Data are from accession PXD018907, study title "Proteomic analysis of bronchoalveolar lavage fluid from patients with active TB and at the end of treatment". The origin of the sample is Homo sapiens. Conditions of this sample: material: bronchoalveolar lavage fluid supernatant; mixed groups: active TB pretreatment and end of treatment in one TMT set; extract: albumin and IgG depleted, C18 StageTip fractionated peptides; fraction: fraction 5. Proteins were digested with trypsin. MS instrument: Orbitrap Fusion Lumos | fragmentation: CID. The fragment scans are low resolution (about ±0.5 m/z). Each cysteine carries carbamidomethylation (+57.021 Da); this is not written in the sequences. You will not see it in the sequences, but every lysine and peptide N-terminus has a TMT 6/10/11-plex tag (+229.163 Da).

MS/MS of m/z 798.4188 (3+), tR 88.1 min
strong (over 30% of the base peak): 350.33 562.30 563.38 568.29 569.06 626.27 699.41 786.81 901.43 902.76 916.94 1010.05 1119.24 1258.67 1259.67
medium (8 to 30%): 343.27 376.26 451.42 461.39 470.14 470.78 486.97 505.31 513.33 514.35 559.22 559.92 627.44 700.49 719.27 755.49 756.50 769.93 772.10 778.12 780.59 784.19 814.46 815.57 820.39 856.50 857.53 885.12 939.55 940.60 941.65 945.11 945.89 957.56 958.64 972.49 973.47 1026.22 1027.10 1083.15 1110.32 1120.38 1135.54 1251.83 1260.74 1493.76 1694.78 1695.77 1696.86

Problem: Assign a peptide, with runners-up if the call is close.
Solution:
1. IGIIETTWDYASDHGEK [0.99]

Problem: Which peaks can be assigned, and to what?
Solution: 562.30 y_3+, 568.29 y_8++, 699.41 y_4+, 563.38 y_3+ iso1, 1258.67 b_9+, 626.27 y_9++, 350.33 y_4++, 916.94 b_14++, 901.43 y_6+, 755.49 b_5+, 376.26 y_1+, 957.56 b_7+, 972.49 y_7+, 513.33 b_3+, 486.97 y_7++, 1026.22 y_16++, 505.31 y_2+, 451.42 y_6++, 700.49 y_4+ iso1, 719.27 y_10++, 814.46 y_5+, 756.50 b_5+ iso1, 856.50 b_6+, 958.64 b_7+ iso1, 973.47 y_7+ iso1, 945.11 b_15++, 1694.78 b_13+, 559.22 y_8-H2O++, 939.55 b_7-H2O+, 1135.54 y_8+, 815.57 y_5+ iso1, 343.27 b_1+, 514.35 b_3+ iso1

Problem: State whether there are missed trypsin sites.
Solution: None were missed.

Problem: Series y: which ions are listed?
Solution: y1, y2, y3, y4, y5, y6, y7, y8, y9, y10 and y16.

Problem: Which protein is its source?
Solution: Ceruloplasmin (CP, P00450), residues 26 to 42.